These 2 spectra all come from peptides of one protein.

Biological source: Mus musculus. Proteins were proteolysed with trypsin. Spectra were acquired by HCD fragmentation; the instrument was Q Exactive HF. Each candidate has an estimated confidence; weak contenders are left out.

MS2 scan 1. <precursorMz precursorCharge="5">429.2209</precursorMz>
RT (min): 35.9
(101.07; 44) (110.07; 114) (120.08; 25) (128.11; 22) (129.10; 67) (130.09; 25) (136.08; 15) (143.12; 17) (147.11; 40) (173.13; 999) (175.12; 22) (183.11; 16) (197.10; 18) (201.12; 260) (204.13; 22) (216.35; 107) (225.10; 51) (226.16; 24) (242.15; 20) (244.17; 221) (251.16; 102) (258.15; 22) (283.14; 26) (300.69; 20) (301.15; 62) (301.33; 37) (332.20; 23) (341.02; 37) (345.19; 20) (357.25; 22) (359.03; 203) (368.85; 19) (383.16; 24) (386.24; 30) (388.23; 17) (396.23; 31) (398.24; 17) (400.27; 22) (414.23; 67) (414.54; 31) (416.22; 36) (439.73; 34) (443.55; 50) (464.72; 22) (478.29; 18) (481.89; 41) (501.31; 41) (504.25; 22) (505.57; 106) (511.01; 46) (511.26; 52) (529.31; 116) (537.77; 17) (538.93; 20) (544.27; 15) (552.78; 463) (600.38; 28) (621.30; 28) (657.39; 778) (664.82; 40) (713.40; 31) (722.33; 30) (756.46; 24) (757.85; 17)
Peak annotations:
175.12,y1
439.73,y7++
504.25,y8++
552.78,y9++
368.85,y9+++
621.30,y10++
414.54,y10+++
664.82,y11++
443.55,y11+++
722.33,y12++
481.89,y12+++
757.85,y13++
505.57,y13+++
345.19,b3
416.22,b4
529.31,b5
511.26,b10-NH3++
388.23,a4
501.31,a5
110.07,immonium H
Interpretation: TSRALVADSHPESERISMR
Assignment confidence: very strong
Probably mixed in: TVGATALPK/2 at m/z 429.26, with y1 147.11, b2 201.12, y2 244.17, b3 258.15, y3 357.25, y7 657.39, y8 756.46

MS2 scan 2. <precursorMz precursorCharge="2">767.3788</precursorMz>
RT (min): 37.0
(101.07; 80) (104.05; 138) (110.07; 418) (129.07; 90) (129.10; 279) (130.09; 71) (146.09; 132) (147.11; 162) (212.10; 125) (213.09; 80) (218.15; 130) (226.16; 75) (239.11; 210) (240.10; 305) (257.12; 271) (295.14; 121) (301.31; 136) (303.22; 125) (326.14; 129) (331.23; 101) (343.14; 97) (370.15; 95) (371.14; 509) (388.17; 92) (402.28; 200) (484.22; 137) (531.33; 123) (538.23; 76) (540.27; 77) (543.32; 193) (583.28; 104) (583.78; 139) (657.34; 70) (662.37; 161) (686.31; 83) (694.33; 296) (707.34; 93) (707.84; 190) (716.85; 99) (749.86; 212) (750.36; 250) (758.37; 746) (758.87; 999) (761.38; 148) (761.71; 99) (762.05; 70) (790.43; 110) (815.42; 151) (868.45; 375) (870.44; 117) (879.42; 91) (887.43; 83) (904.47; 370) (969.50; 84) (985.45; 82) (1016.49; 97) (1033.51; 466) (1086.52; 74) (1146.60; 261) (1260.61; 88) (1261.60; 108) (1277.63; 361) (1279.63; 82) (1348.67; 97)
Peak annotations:
147.11,y1
303.22,y2
402.28,y3
531.33,y4
662.37,y5
790.43,y6
904.47,y7
1033.51,y8
1146.60,y9
1277.63,y10
257.12,b2
388.17,b3
694.33,b11++
129.10,y1-H2O
130.09,y1-NH3
1016.49,y8-NH3
1260.61,y10-NH3
239.11,b2-H2O
240.10,b2-NH3
370.15,b3-H2O
371.14,b3-NH3
484.22,b4-NH3
101.07,a1
758.37,prec-H2O++
758.87,prec-NH3++
104.05,immonium M
Interpretation: QQMLENQMEVRK
Assignment confidence: very strong
Probably mixed in: KPNTVSTSHSGSFTPNNPDLAK/3 at m/z 767.05, with y2 218.15, b2 226.16, y3 331.23, y5 543.32, b8 815.42, y8 868.45, y9 969.50

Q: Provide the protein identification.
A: Spectrin beta chain, non-erythrocytic 1 (Sptbn1, Q62261).